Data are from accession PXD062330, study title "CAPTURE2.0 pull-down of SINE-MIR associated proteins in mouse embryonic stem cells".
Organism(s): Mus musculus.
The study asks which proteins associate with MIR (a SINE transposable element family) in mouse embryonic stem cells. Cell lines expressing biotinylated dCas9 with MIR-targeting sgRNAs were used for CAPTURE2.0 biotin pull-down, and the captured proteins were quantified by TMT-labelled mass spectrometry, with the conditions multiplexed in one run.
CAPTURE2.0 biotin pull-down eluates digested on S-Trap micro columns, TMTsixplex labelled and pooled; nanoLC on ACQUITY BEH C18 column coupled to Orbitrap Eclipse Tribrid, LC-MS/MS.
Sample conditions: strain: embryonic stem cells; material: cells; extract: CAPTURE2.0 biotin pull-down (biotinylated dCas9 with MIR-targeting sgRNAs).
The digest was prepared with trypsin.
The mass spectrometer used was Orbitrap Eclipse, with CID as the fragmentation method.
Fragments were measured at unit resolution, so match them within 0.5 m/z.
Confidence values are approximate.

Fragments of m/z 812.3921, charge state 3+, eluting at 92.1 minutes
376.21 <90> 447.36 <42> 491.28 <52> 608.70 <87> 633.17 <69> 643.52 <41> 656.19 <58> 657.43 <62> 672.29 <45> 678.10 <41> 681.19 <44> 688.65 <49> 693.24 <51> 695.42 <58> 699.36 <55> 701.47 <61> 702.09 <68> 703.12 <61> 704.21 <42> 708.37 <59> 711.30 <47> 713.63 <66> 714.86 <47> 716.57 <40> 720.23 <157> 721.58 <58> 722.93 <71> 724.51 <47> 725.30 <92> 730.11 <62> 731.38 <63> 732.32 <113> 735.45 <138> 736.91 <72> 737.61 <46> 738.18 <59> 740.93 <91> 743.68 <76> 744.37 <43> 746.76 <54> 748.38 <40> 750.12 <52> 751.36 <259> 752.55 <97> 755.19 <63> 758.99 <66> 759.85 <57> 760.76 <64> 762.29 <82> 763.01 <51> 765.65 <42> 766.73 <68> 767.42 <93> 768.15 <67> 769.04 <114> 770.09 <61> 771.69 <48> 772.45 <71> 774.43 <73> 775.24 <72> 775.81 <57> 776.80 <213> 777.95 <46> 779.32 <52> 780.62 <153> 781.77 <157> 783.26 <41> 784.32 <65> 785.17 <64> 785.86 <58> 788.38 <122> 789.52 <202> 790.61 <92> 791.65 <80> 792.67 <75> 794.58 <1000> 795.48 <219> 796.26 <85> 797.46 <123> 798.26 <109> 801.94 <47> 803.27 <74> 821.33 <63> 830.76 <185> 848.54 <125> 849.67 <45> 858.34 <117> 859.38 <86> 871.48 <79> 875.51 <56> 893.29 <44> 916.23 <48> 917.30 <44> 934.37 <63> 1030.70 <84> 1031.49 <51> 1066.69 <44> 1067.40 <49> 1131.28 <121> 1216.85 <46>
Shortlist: {"(tmt)-MSFVMEYVGEVITSEEAER": 0.90}
Calculated monoisotopic mass: 2434.1599 Da
Explained intensity: 10%
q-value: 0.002
Source protein: Histone-lysine N-methyltransferase SUV39H2 (Suv39h2, Q9EQQ0)
Species: Mus musculus
Neutral mass: 2434.154 Da
Annotation: y(6) = 720.23; y(13)-H2O^2 = 732.32; b(11)^2 = 751.36; y(7) = 821.33; b(13)^2 = 858.34; y(8) = 934.37; b(18)^2 = 1131.28